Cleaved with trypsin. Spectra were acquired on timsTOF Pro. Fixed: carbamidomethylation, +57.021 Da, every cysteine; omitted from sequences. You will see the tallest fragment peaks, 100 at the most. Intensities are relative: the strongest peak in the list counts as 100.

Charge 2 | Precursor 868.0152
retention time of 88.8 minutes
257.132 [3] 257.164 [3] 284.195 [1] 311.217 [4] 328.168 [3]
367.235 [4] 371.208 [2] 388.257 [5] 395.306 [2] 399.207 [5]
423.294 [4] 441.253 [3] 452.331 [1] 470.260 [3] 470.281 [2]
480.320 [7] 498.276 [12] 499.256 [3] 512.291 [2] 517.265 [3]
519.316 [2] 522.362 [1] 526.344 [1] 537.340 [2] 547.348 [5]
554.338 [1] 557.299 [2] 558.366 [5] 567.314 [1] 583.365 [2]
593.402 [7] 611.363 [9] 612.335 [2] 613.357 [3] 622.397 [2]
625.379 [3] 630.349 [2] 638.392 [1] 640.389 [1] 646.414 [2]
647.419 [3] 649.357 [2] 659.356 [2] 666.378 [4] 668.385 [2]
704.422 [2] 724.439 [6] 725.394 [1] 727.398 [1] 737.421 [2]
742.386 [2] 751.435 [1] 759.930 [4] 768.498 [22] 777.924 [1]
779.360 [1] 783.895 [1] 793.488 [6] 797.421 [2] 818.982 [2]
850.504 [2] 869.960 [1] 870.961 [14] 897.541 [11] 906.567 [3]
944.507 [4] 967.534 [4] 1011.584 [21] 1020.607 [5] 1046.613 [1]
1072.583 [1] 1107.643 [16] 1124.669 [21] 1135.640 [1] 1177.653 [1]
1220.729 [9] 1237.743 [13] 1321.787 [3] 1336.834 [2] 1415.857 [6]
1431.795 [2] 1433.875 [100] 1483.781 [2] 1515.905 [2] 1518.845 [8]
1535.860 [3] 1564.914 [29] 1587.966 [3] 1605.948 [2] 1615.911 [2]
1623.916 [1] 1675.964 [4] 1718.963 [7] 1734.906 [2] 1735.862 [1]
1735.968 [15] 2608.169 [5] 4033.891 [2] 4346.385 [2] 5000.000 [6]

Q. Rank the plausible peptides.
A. VAMPVILNEPLGLLQK
Posterior probability: 99%

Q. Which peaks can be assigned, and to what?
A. {"284.20": "int LGL", "328.17": "int MPV", "388.26": "y3", "399.21": "b4", "423.29": "int PVIL", "441.25": "int MPVI", "470.26": "int ILNE", "470.28": "a5", "498.28": "b5", "537.34": "int PVILN", "558.37": "y5", "583.37": "a6", "611.36": "b6", "622.40": "int PLGLLQ", "666.38": "int PVILNE", "724.44": "b7", "768.50": "y7", "897.54": "y8", "967.53": "b9", "1011.58": "y9", "1107.64": "y10-NH3", "1124.67": "y10", "1177.65": "b11", "1220.73": "y11-NH3", "1237.74": "y11", "1336.83": "y12", "1415.86": "y13-H2O", "1433.88": "y13", "1564.91": "y14"}

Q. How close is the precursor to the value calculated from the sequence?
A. Referenced to the computed m/z of 868.0130, the error is +2.6 ppm.

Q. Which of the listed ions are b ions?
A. b4, b5, b6, b7, b9 and b11.

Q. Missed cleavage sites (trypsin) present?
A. None.